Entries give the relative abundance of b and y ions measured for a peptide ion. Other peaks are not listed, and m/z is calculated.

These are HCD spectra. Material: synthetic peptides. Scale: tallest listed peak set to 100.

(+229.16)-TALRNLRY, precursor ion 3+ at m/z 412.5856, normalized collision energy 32
182.081=21 "y1"
331.218=18 "b1"
336.224=26 "b4^2"
338.182=10 "y2"
393.245=67 "b5^2"
402.255=100 "b2"
449.787=19 "b6^2"
451.266=22 "y3"
453.269=7 "y7^2"
515.339=34 "b3"
565.309=43 "y4"

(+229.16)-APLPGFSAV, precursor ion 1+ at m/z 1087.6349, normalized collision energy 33
189.123=1 "y2"
276.155=1 "y3"
301.207=68 "b1"
398.260=27 "b2"
423.224=2 "y4"
511.344=100 "b3"
577.298=81 "y6"
608.397=2 "b4"
665.418=9 "b5"
690.382=4 "y7"
787.435=14 "y8"
812.487=10 "b6"
899.519=8 "b7"
970.556=5 "b8"

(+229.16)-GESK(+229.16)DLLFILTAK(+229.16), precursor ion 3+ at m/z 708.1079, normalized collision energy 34
376.276=21 "y1"
416.234=4 "b2"
430.766=2 "b4^2"
447.313=26 "y2"
488.279=69 "b5^2"
544.821=25 "b6^2"
548.361=54 "y3"
601.363=72 "b7^2"
661.445=53 "y4"
674.897=100 "b8^2"
731.440=86 "b9^2"
774.529=20 "y5"
787.982=53 "b10^2"
838.505=15 "b11^2"
854.045=5 "y11^2"
874.024=3 "b12^2"
918.566=1 "y12^2"
921.597=16 "y6"
1034.681=4 "y7"
1147.765=6 "y8"
1201.719=1 "b7"

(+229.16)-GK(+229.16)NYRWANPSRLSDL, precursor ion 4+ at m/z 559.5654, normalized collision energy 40
132.102=29 "y1"
247.129=19 "y2"
322.728=11 "b2^2"
334.161=6 "y3"
359.891=28 "b5^3"
379.750=43 "b3^2"
394.219=15 "y7^2"
421.917=7 "b6^3"
445.596=7 "b7^3"
461.282=49 "b4^2"
483.610=100 "b8^3"
515.961=11 "b9^3"
544.972=33 "b10^3"
603.346=12 "y5"
667.890=14 "b7^2"
690.378=17 "y6"
724.912=19 "b8^2"
739.381=7 "y12^2"
787.431=71 "y7"
796.402=7 "y13^2"
816.954=11 "b10^2"
901.474=24 "y8"
972.511=15 "y9"
1158.590=12 "y10"

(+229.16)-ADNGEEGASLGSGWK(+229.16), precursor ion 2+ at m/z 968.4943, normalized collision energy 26
301.207=24 "b1"
376.276=54 "y1"
416.234=100 "b2"
530.277=18 "b3"
562.355=14 "y2"
587.299=7 "b4"
619.377=28 "y3"
706.409=17 "y4"
716.341=32 "b5"
763.430=49 "y5"
818.394=2 "y14^2"
845.384=54 "b6"
876.514=23 "y6"
902.405=10 "b7"
963.546=32 "y7"
973.442=27 "b8"
1034.583=8 "y8"
1060.474=19 "b9"
1091.605=44 "y9"
1173.558=22 "b10"
1220.647=24 "y10"
1230.580=10 "b11"
1317.612=10 "b12"
1374.633=11 "b13"
1406.711=11 "y12"
1520.754=39 "y13"
1560.713=13 "b14"
1635.781=8 "y14"